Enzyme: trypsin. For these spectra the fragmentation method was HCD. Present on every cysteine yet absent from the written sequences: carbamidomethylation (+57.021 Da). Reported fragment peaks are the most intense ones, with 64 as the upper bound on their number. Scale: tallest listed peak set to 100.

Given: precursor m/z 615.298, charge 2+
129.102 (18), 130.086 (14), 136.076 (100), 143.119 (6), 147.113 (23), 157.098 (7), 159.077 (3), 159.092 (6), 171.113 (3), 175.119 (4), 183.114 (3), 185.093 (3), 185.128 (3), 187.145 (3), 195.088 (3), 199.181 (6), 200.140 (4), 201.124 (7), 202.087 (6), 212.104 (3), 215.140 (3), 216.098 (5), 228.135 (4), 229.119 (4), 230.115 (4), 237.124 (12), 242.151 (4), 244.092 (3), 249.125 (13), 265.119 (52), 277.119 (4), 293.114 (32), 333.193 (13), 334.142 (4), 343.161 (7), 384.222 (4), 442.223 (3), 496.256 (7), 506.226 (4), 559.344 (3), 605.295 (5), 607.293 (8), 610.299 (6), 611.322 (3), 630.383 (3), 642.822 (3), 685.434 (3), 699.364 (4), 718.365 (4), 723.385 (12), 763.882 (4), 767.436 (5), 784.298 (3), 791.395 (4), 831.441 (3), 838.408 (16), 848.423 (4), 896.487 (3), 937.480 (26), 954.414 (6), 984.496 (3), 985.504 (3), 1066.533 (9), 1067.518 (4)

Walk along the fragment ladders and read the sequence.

Precursor: m/z 615.298; charge: 2+; neutral mass: 1228.581 Da.

From a start of water plus a proton (19.018), the y ions read from the C-terminal end:
y1 147.113: +128.095 = K
y2 333.193: +186.080 = W
y3 496.256: +163.063 = Y
y4 610.299: +114.043 = N
y5 723.385: +113.086 = L/I
y6 838.408: +115.023 = D
y7 937.480: +99.072 = V
The last y ion falls 292.11 short of MH+, which corresponds to a mass that would fit E + Y

Putting the steps together: [gap 292.11]VDLNYWK. This is not a full sequence. L = Leu or Ile.

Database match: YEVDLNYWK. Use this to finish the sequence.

- YE: calculated 292.106, observed 292.11
The whole peptide comes to 1228.576 Da, against 1228.581 measured.

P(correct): 99%
Peak labels: immonium Y = 136.076, a_2 = 265.119, b_2 = 293.114, y_7 = 937.480, y_1 = 147.113, y_1-H2O = 129.102, y_6 = 838.408, y_1-NH3 = 130.086, y_2 = 333.193, y_5 = 723.385, y_3 = 496.256, int(EV-CO) = 201.124, int(DLN) = 343.161, immonium W = 159.092, y_4 = 610.299, int(LN) = 228.135, int(LN-CO) = 200.140, int(EV) = 229.119, int(DLNY) = 506.226